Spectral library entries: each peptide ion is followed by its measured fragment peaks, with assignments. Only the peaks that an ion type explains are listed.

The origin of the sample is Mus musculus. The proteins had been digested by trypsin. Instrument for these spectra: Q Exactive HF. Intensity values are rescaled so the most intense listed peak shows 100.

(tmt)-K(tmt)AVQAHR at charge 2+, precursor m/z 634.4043
101.0715 4 immonium Q
110.0718 43 immonium H
112.0874 9 immonium R-17
157.1086 5 y1-18
158.0926 16 y1-17
175.1192 100 y1
230.1705 46 whole tag
295.1517 12 y2-17
312.1779 10 y2
366.1888 5 y3-17
383.2165 7 y3
443.3004 37 b4^2
478.8191 21 b5^2
511.2741 6 y4
547.3497 7 b6^2
559.4337 8 a1
587.4295 26 b1
610.3417 7 y5
625.3978 6 p-18^2
625.8920 28 p-17^2
630.4713 4 a2
658.4662 22 b2
664.3541 5 y6-17
681.3780 11 y6
729.5362 8 a3
757.5358 21 b3
857.5963 8 a4
885.5938 39 b4
928.6366 10 a5
956.6339 20 b5
Confidence: almost certain